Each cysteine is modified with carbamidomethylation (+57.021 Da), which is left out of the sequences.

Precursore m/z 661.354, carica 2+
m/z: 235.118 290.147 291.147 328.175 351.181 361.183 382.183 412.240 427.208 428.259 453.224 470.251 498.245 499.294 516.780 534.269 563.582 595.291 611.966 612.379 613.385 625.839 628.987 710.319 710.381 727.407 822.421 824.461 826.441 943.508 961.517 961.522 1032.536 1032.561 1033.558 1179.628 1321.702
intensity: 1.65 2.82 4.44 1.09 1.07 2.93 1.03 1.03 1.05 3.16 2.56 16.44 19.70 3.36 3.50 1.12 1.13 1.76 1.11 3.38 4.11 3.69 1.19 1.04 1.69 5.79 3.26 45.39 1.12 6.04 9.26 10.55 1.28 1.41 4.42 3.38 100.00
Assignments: y4 = 428.26, y5 = 499.29, y6 = 612.38, y7 = 727.41, y8 = 824.46, y9 = 961.52, y10 = 1032.56, y10^2 = 516.78, y11 = 1179.63, y12^2 = 625.84, b3 = 290.15, b4 = 361.18, b5 = 498.25, b6 = 595.29, b7 = 710.32, y7-NH3 = 710.38, y9-H2O = 943.51, a5 = 470.25, prec = 1321.70, internal HP = 235.12, internal AFAH = 427.21, internal FAHP = 453.22
Top hit: AAFAHPDIAPGVR
Probability correct: 99%
Lower-ranked matches: none
PTMs: none
Elemental formula: C60H92N18O16
Theoretical neutral mass: 1320.6939 Da
From protein: DNA 3'-5' helicase (addA, A0A0H3CCR6)
Location: 898-910
Taxon: Caulobacter vibrioides
Residues the ladder does not order: P10-R13

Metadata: The sample under study is from Caulobacter vibrioides NA1000. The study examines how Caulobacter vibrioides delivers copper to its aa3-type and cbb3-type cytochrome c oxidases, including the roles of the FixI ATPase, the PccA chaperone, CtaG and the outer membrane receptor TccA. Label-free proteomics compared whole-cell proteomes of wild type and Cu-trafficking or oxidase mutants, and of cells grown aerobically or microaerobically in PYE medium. The sample: strain: NA1000; material: whole cells. Proteolytic enzyme: trypsin. Spectra were acquired on timsTOF Pro.